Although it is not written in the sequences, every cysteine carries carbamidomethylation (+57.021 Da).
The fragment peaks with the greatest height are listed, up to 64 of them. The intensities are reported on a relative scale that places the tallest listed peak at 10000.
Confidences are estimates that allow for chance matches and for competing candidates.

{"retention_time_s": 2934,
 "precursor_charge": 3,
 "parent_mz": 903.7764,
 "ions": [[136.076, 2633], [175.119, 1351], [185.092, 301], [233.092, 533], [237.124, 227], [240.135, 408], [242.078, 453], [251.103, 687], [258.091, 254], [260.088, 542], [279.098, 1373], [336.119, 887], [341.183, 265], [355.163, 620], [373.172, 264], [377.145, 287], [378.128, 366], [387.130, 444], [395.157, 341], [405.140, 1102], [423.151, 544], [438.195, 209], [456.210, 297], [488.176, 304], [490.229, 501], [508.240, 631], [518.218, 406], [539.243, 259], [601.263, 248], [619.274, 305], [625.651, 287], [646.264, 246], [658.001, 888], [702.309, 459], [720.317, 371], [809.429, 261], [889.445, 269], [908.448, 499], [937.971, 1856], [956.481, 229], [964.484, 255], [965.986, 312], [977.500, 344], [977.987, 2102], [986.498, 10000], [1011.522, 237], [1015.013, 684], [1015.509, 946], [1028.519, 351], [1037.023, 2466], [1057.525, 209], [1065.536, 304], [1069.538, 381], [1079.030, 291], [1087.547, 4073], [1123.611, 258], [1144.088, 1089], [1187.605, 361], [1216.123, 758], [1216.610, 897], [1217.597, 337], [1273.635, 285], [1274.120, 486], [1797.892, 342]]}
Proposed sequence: YN[+0.9840]GSLTTPPCYQSVLWTVFYRR
Match probability: 98%
Theoretical neutral mass: 2708.3057 Da
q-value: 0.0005
Protein match: Carbonic anhydrase 14 (CA14, Q9ULX7)
Location: 212-233
Neutral mass: 2708.307 Da
Annotated peaks: {"175.119": "y1", "809.429": "y12(2+)", "889.445": "y13(2+)", "937.971": "y14(2+)", "986.498": "y15(2+)", "1037.023": "y16(2+)", "1087.547": "y17(2+)", "1144.088": "y18(2+)", "1187.605": "y19(2+)", "1216.123": "y20(2+)", "1273.635": "y21(2+)", "279.098": "b2", "336.119": "b3", "423.151": "b4", "1123.611": "y8-NH3", "977.500": "y15-H2O(2+)", "977.987": "y15-NH3(2+)", "1028.519": "y16-NH3(2+)", "1079.030": "y17-NH3(2+)", "405.140": "b4-H2O", "619.274": "b6-H2O", "720.317": "b7-H2O", "251.103": "a2", "395.157": "a4", "242.078": "internal N[+0.9840]GS-H2O", "258.091": "internal PC", "260.088": "internal N[+0.9840]GS", "373.172": "internal N[+0.9840]GSL", "646.264": "internal PPCYQ", "136.076": "immonium Y"}

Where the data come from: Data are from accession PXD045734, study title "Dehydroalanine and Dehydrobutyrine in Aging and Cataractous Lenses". Derived from Homo sapiens. Digestion enzyme: trypsin. The mass spectrometer used was Q Exactive, with HCD as the fragmentation method.